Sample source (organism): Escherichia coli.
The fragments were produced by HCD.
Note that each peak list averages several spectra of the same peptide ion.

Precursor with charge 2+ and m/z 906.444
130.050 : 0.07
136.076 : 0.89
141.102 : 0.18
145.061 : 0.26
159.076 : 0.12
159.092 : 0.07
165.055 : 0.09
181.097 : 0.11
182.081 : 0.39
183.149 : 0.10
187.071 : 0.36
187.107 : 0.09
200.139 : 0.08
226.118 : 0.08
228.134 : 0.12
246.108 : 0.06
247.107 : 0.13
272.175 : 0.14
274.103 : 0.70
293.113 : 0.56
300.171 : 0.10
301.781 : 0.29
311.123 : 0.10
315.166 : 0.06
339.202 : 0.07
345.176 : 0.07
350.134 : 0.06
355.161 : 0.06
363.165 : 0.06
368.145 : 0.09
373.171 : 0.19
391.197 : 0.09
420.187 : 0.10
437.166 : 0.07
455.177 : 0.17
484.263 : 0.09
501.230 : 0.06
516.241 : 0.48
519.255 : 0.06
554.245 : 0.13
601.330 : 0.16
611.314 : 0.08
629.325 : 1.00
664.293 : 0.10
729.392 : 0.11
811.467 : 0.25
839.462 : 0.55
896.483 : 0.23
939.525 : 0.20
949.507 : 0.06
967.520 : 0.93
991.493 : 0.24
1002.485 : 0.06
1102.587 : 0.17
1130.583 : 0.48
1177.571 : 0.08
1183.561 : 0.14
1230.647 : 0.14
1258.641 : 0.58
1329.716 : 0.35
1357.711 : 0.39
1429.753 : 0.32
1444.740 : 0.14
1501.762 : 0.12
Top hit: ERTELPIGAYQVSGEY
Assignment confidence: 99%
Modified residues: none; Formula: C80H122N20O28; Calculated monoisotopic mass: 1810.8737 Da; Backbone bonds with an ion: 11 of 15; Protein: Delta-aminolevulinic acid dehydratase (hemB, P0ACB2); Protein's organism: Escherichia coli
Interpreted peaks: 182.08 [y1], 311.12 [y2], 368.15 [y3], 455.18 [y4], 554.25 [y5], 1183.56 [y11], 516.24 [b4], 629.33 [b5], 839.46 [b7], 896.48 [b8], 967.52 [b9], 484.26 [b9^2], 1130.58 [b10], 1258.64 [b11], 1357.71 [b12], 1444.74 [b13], 1501.76 [b14], 293.11 [y2-H2O], 350.13 [y3-H2O], 437.17 [y4-H2O], 664.29 [y6-H2O], 611.31 [b5-H2O], 949.51 [b9-H2O], 601.33 [a5], 811.47 [a7], 939.53 [a9], 1102.59 [a10], 1230.65 [a11], 1329.72 [a12], 145.06 [int SG], 159.08 [int GE-CO], 187.07 [int GE], 187.11 [int VS], 200.14 [int QV-CO], 228.13 [int QV], 274.10 [int SGE], 315.17 [int QVS], 339.20 [int PIGA], 363.17 [int AYQ], 373.17 [int VSGE], 391.20 [int YQV], 420.19 [int GAYQ], 136.08 [imm(Y)]